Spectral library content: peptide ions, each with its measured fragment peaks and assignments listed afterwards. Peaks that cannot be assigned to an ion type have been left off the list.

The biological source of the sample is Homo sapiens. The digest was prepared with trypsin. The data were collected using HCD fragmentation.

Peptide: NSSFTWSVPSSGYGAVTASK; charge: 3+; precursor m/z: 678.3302
(120.081) 11 [immonium F] | (129.103) 23 [y1-H2O] | (130.087) 12 [y1-NH3] | (136.076) 25 [immonium Y] | (147.113) 17 [y1] |
(157.098) 18 [PS-CO internal] | (159.092) 21 [immonium W] | (185.092) 16 [PS internal] | (201.124) 9 [VT internal] | (202.083) 13 [b2] |
(234.145) 11 [y2] | (271.104) 11 [b3-H2O] | (278.114) 12 [GYG internal] | (406.231) 18 [y4] | (418.174) 10 [b4-H2O] |
(461.734) 11 [y10-H2O++] | (505.298) 11 [y5] | (562.785) 100 [y12++] | (576.337) 11 [y6] | (633.360) 39 [y7] |
(792.340) 13 [b7-H2O] | (796.419) 16 [y8] | (853.444) 33 [y9] | (940.474) 40 [y10] | (1027.509) 42 [y11] |
(1106.549) 12 [y12-H2O] | (1124.561) 72 [y12]
Probability: 99%

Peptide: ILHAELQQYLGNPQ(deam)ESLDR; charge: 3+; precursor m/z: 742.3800
(136.076) 58 [immonium Y] | (175.119) 24 [y1] | (199.109) 5 [PQ(deam)-CO internal] | (199.181) 16 [a2] | (227.103) 6 [PQ(deam) internal] |
(290.146) 7 [y2] | (364.236) 8 [b3] | (403.231) 23 [y3] | (490.262) 22 [y4] | (548.798) 5 [b9++] |
(564.317) 6 [b5] | (601.295) 7 [y5-H2O] | (619.307) 28 [y5] | (677.402) 32 [b6] | (730.331) 5 [y6-H2O] |
(748.346) 14 [y6] | (805.457) 28 [b7] | (827.402) 14 [y7-H2O] | (845.405) 100 [y7] | (933.515) 27 [b8] |
(934.522) 30 [b8 iso1] | (959.453) 14 [y8] | (998.455) 6 [y9-H2O] | (999.443) 13 [y9-NH3] | (1016.470) 80 [y9] |
(1096.584) 35 [b9] | (1129.551) 22 [y10] | (1209.657) 7 [b10] | (1380.732) 6 [b12]
Probability: 99%